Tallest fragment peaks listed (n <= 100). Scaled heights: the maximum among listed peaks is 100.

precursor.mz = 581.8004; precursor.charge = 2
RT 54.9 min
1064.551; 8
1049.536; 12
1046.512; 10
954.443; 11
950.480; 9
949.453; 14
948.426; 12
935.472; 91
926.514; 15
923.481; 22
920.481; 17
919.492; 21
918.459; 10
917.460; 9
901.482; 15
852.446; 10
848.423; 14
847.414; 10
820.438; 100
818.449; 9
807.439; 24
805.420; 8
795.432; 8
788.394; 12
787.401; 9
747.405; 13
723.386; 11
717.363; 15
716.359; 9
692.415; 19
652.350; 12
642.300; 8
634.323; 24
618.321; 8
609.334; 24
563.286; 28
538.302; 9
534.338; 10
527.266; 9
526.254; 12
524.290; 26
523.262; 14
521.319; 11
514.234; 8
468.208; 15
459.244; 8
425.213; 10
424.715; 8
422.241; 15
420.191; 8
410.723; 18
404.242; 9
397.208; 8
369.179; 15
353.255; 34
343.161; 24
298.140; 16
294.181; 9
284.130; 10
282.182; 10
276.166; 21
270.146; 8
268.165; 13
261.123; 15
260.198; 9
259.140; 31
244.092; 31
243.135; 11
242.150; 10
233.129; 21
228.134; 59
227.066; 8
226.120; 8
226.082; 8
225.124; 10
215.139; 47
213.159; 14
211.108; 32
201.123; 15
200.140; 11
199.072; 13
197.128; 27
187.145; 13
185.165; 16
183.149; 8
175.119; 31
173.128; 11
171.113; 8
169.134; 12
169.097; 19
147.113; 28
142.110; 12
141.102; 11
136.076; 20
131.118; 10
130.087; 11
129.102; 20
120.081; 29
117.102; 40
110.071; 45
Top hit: VQDPAMVQFK
Confidence in the match: very high
Elemental formula: C52H83N13O15S | Explained intensity: 29% | Cleavages seen: 7 of 9 | Order taken from the database: V1-Q2, M6-V7
Interpreted peaks:
  147.113 y_1+
  294.181 y_2+
  422.241 y_3+
  652.350 y_5+
  723.386 y_6+
  820.438 y_7+
  410.723 y_7++
  935.472 y_8+
  228.134 b_2+
  343.161 b_3+
  129.102 y_1-H2O+
  130.087 y_1-NH3+
  917.460 y_8-H2O+
  523.262 y_9-H2O++
  211.108 b_2-NH3+
  200.140 a_2+
  527.266 internal PAMVQ
  120.081 immonium F

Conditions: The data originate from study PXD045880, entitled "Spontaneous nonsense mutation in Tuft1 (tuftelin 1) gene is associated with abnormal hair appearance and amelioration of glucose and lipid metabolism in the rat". The specimen is from Rattus norvegicus. Experimental condition: strain: BXH6 recombinant inbred; material: liver; genotype: Tuft1 nonsense mutant. Proteins were cut into peptides with trypsin. Note that the data were acquired on Orbitrap Exploris 480 with HCD fragmentation.